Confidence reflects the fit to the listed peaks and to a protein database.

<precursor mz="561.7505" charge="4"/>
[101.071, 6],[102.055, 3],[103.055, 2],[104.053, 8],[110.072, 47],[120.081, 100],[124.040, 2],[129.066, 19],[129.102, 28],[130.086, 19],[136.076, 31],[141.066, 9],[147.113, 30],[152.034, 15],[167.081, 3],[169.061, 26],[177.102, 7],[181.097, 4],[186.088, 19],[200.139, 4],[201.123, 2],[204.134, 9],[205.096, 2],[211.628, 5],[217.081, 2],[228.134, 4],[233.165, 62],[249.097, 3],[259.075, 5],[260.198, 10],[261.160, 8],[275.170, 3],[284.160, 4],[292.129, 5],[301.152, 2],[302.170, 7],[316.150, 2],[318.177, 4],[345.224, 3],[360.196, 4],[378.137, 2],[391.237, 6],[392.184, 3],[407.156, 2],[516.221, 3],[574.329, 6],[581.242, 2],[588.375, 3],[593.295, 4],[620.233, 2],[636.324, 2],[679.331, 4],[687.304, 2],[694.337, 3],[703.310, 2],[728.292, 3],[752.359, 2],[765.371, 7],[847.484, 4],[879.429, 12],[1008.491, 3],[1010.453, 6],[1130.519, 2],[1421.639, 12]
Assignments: 147.113 (y1 +K) | 260.198 (y2 +L) | 391.237 (y3 +M) | 593.295 (y5 +SD) | 694.337 (y6 +T) | 765.371 (y7 +A) | 879.429 (y8 +N) | 186.088 (b2 +GQ) | 1010.453 (b9) | 129.102 (y1-H2O) | 130.086 (y1-NH3) | 1130.519 (y10-NH3) | 169.061 (b2-NH3) | 177.102 (int. GF-CO) | 205.096 (int. GF) | 101.071 (Q immonium) | 102.055 (E immonium) | 104.053 (M immonium) | 110.072 (H immonium) | 120.081 (F immonium)
Peptide call: GQGFQHEEPSHMNATSDMLK
Probability: 90%
Elemental formula: C93H142N28O33S2; Calculated mass: 2242.9736 Da; Mass error: -0.3 ppm; Explained intensity: 55%; Bond coverage: 9 of 19; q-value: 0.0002; Protein's organism: Bacillus subtilis; Measured neutral mass: 2242.973 Da

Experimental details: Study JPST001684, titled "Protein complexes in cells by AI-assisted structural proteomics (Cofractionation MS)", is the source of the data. Sample organism: Bacillus subtilis subsp. subtilis str. 168. Experimental condition: strain: 168. The enzyme used for digestion was trypsin. Measured on Q Exactive.